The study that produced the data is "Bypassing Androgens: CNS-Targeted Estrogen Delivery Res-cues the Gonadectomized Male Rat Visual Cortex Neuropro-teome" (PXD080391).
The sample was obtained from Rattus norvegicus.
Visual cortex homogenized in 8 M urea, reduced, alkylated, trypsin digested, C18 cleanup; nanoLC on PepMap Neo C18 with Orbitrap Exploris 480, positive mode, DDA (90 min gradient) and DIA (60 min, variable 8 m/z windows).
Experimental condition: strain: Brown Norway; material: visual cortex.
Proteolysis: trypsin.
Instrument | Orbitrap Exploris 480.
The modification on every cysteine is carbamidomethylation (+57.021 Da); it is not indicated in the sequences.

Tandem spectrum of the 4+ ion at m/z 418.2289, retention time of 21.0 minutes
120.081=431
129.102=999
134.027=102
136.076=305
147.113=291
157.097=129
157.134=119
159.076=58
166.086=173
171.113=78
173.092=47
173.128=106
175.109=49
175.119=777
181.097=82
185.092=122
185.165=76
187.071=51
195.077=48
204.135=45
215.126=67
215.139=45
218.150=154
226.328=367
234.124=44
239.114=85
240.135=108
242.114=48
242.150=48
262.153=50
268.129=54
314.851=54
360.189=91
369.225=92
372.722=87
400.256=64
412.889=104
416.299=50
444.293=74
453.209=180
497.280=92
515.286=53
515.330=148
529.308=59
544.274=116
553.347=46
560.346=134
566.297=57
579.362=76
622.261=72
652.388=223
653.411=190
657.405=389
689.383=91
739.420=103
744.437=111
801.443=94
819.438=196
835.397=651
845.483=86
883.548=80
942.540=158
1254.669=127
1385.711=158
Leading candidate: SGKSPSPSPTSPGSLRK (0.99)
Calculated monoisotopic mass: 1668.8795 Da
Fragment ions:
120.081=431 [?]
129.102=999 [y_1-H2O]
134.027=102 [?]
136.076=305 [?]
147.113=291 [y_1]
157.097=129 [?]
157.134=119 [?]
159.076=58 [?]
166.086=173 [?]
171.113=78 [?]
173.092=47 [?]
173.128=106 [?]
175.109=49 [?]
175.119=777 [?]
181.097=82 [?]
185.092=122 [?]
185.165=76 [?]
187.071=51 [?]
195.077=48 [?]
204.135=45 [?]
215.126=67 [?]
215.139=45 [?]
218.150=154 [?]
226.328=367 [?]
234.124=44 [?]
239.114=85 [?]
240.135=108 [?]
242.114=48 [?]
242.150=48 [?]
262.153=50 [?]
268.129=54 [?]
314.851=54 [y_9³⁺]
360.189=91 [b_4]
369.225=92 [?]
372.722=87 [y_7²⁺]
400.256=64 [?]
412.889=104 [?]
416.299=50 [y_3]
444.293=74 [?]
453.209=180 [?]
497.280=92 [?]
515.286=53 [y_10²⁺]
515.330=148 [?]
529.308=59 [?]
544.274=116 [b_6]
553.347=46 [?]
560.346=134 [y_5]
566.297=57 [?]
579.362=76 [?]
622.261=72 [?]
652.388=223 [?]
653.411=190 [?]
657.405=389 [y_6]
689.383=91 [?]
739.420=103 [?]
744.437=111 [y_7]
801.443=94 [?]
819.438=196 [?]
835.397=651 [?]
845.483=86 [y_8]
883.548=80 [?]
942.540=158 [y_9]
1254.669=127 [?]
1385.711=158 [?]